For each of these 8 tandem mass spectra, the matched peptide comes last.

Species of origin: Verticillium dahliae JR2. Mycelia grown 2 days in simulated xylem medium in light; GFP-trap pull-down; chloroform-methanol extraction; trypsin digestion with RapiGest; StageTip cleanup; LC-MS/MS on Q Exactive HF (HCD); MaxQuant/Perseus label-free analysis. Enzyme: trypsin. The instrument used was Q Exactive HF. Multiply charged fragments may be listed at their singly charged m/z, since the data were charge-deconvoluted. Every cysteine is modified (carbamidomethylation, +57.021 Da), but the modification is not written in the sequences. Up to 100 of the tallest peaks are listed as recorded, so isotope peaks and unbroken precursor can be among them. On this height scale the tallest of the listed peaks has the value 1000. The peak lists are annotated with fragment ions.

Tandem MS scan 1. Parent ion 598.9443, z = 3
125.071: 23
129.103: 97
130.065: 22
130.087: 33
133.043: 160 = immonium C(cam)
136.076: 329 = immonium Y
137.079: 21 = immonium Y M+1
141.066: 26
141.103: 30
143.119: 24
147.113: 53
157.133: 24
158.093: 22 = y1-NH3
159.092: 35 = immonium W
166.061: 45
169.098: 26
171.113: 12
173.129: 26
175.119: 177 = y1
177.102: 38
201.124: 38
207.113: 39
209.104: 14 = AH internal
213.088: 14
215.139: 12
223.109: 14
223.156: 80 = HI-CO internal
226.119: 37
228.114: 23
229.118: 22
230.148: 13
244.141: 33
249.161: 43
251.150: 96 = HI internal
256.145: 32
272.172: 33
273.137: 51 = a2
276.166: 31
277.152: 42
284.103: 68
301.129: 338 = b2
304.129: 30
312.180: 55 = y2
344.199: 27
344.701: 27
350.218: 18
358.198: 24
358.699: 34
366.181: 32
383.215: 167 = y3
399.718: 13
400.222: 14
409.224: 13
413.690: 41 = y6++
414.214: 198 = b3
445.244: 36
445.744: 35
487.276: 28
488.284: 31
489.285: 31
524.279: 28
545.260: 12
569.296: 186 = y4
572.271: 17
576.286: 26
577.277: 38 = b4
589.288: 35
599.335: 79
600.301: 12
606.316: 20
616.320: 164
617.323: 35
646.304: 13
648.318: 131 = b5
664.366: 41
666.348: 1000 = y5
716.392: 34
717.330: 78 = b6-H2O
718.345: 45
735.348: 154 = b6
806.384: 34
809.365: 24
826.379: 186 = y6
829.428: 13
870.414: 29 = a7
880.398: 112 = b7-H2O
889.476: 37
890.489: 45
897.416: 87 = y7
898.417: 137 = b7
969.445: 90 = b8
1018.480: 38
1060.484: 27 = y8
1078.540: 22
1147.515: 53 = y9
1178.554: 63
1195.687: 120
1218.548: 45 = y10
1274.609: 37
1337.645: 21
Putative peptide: YHIYASYACPWAHR 99%
Share of listed intensity explained: 63% | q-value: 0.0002 | Order not fixed by the main ion series: Y1-H2

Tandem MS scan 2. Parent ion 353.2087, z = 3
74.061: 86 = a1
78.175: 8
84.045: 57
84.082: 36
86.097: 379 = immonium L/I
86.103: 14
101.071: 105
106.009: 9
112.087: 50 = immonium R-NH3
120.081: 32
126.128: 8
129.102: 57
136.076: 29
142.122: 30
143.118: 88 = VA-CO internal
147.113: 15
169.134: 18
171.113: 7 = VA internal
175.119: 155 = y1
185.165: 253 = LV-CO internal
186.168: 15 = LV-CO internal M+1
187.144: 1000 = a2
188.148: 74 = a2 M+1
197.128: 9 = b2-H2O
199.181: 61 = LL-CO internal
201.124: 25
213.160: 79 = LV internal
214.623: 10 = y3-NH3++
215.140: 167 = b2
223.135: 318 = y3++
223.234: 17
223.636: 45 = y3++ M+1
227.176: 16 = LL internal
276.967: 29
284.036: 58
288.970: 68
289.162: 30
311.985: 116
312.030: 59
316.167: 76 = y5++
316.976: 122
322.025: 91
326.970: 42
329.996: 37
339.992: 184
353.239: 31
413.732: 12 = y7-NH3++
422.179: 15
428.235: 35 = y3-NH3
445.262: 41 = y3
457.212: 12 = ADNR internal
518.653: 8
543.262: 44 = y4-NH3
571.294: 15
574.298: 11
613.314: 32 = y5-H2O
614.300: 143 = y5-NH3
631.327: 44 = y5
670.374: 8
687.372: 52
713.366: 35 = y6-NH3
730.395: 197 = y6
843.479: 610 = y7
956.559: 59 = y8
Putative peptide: TLLVADNRR 99%
Share of listed intensity explained: 74% | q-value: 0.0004 | Order not fixed by the main ion series: A5-D6, N7-R8

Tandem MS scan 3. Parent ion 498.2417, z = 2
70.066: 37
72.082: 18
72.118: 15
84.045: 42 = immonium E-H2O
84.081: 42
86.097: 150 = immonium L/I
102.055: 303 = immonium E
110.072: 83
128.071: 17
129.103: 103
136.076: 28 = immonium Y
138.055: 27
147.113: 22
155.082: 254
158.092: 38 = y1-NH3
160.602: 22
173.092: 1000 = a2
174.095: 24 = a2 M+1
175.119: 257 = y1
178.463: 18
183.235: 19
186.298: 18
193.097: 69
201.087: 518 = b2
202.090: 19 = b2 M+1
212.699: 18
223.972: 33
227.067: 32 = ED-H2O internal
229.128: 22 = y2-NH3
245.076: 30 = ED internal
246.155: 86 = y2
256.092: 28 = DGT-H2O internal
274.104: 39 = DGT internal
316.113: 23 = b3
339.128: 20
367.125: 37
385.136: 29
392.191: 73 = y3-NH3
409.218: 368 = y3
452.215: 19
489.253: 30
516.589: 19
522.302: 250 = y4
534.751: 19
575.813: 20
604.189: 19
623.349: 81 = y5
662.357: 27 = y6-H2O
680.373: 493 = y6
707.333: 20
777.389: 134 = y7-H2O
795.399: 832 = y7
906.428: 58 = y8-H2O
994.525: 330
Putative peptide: AEDGTIYAR 99%
Share of listed intensity explained: 78% | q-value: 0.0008 | Order not fixed by the main ion series: A1-E2

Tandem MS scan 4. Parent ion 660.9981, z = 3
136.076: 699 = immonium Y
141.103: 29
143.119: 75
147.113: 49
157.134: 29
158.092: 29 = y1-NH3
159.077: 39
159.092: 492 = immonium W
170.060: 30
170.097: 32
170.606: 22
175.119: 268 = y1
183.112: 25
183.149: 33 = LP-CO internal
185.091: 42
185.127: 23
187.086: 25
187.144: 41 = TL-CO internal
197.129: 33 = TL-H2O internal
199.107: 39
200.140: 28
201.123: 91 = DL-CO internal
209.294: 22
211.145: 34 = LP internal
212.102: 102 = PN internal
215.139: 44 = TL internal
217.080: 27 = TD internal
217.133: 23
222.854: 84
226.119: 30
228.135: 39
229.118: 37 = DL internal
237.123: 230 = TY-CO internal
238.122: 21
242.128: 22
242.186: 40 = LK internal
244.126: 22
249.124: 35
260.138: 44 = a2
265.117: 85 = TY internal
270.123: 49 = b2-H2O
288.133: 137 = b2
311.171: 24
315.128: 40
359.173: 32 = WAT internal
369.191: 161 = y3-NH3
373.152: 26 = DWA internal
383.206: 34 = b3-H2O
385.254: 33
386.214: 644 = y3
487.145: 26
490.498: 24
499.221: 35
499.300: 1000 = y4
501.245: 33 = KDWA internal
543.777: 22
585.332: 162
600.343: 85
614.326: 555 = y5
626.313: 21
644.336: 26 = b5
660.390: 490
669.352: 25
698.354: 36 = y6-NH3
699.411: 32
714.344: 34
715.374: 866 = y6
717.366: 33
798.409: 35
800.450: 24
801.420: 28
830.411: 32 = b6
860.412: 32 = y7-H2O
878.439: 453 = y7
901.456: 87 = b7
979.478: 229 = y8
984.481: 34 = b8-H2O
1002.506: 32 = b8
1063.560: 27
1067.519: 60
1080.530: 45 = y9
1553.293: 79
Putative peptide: WTLKDWATTYTDLPNR 99%
Share of listed intensity explained: 76% | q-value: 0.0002 | Order not fixed by the main ion series: W1-T2, L3-D5, P14-N15

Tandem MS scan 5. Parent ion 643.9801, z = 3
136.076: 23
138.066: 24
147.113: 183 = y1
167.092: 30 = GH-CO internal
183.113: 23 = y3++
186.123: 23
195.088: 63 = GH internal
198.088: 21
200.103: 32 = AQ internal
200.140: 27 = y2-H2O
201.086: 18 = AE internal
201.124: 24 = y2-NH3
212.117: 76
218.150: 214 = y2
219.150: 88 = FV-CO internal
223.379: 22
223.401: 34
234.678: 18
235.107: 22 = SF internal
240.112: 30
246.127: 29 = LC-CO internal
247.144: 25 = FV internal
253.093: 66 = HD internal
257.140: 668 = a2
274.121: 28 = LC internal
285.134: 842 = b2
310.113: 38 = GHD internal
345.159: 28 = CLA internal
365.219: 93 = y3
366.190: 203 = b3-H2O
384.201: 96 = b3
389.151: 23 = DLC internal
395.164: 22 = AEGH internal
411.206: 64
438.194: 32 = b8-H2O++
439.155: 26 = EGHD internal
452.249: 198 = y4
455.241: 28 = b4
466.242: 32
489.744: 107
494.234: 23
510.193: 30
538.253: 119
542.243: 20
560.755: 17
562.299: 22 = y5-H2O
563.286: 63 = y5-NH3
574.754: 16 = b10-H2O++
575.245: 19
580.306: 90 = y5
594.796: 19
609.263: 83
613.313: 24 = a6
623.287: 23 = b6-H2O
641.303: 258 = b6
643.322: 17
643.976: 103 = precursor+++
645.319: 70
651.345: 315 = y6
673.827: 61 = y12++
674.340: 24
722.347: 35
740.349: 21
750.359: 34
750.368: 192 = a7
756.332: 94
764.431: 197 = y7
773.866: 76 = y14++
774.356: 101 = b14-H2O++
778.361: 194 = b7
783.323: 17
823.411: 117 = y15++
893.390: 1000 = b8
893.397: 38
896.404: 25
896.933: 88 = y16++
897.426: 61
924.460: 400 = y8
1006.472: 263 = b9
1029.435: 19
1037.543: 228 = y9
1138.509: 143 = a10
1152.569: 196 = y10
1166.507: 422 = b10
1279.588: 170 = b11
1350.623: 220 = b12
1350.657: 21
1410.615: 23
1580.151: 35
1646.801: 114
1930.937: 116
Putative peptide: HFVAEGHDLCLAQSFAK 99%
Share of listed intensity explained: 84% | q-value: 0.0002 | Order not fixed by the main ion series: none

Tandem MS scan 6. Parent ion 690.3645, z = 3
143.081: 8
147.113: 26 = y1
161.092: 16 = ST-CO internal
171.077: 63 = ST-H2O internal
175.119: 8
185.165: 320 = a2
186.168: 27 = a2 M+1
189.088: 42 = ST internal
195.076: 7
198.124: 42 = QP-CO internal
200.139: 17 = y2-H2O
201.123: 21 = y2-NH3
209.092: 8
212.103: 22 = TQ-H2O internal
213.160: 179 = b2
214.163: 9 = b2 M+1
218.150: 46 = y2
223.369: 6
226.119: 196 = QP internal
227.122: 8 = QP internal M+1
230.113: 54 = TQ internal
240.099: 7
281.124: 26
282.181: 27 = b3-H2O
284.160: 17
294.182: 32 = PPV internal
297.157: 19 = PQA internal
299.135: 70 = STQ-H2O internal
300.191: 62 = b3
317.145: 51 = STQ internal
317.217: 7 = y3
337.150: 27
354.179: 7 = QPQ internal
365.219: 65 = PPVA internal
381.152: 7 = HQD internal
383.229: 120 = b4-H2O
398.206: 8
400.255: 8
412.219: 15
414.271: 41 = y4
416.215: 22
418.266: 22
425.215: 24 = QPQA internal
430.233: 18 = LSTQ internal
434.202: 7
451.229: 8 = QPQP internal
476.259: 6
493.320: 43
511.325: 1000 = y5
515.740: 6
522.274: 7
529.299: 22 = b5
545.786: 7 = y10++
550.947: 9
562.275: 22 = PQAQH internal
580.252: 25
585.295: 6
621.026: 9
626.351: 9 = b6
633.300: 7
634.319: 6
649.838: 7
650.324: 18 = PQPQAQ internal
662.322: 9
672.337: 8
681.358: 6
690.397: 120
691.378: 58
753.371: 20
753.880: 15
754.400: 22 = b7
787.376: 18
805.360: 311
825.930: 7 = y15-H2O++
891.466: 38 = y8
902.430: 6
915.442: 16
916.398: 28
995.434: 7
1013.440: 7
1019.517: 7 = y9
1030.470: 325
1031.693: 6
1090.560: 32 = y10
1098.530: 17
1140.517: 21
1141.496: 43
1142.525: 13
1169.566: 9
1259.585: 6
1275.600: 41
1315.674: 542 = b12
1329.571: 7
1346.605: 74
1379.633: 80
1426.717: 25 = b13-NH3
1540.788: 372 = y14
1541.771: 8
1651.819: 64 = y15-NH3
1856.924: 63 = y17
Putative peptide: VLSTQPQPQAQHQDPPVAK 99%
Share of listed intensity explained: 71% | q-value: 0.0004 | Order not fixed by the main ion series: V1-L2, T4-Q5, P8-Q9, Q13-D14

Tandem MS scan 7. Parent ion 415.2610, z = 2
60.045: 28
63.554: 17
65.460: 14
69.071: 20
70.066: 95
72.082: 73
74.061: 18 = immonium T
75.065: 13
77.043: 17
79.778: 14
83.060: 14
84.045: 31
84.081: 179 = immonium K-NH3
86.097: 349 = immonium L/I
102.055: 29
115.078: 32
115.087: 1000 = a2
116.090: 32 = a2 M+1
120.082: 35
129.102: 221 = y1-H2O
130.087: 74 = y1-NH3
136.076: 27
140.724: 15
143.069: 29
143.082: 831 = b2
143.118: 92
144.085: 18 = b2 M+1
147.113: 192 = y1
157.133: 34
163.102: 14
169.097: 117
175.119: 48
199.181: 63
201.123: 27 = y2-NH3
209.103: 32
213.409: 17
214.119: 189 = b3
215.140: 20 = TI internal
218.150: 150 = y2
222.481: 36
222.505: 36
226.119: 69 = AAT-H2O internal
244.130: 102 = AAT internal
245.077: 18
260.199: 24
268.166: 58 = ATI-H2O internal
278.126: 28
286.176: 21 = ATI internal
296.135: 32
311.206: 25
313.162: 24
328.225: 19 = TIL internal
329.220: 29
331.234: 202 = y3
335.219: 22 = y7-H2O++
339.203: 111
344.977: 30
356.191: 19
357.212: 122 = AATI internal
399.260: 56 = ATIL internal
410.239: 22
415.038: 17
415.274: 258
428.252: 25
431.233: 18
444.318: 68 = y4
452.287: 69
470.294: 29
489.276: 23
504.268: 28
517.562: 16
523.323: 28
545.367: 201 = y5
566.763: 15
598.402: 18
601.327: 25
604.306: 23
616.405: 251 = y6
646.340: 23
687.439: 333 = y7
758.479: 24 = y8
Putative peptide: AAAATILAK 99%
Share of listed intensity explained: 71% | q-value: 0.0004 | Order not fixed by the main ion series: none

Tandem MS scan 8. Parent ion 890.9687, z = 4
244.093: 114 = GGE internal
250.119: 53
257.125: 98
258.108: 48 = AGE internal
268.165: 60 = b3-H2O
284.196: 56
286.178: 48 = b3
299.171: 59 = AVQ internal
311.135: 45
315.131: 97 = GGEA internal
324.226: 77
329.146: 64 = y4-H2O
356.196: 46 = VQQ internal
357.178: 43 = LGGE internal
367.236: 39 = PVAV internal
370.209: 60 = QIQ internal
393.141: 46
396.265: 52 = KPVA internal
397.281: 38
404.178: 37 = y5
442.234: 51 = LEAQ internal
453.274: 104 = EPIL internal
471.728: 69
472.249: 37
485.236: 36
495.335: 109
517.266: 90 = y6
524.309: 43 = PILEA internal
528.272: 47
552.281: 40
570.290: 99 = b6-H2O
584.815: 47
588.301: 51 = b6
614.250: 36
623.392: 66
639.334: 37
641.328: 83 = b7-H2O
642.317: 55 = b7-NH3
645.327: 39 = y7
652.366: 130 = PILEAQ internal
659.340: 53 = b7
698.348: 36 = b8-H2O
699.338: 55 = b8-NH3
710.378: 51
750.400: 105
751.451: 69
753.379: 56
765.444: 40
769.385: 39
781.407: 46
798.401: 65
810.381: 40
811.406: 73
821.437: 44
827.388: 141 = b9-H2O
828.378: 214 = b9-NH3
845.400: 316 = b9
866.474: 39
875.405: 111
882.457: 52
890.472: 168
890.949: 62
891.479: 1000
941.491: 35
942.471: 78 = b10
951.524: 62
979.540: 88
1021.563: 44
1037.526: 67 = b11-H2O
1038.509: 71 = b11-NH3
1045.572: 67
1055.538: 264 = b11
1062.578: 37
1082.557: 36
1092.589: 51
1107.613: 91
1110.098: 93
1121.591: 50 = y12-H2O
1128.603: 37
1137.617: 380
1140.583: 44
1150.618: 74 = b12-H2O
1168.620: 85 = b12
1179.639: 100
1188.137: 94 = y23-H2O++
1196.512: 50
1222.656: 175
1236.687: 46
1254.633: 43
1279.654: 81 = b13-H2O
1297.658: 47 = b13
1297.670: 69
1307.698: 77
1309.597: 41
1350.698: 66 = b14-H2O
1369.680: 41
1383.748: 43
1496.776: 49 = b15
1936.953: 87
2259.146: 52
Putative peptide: TLASNTAGEPILEAQIQQAEEVKPVAVQQLGGEAA 90%
Share of listed intensity explained: 41% | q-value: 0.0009 | Order not fixed by the main ion series: T1-A3, S4-T6, G8-E9, A14-Q15, I16-Q28, G31-A35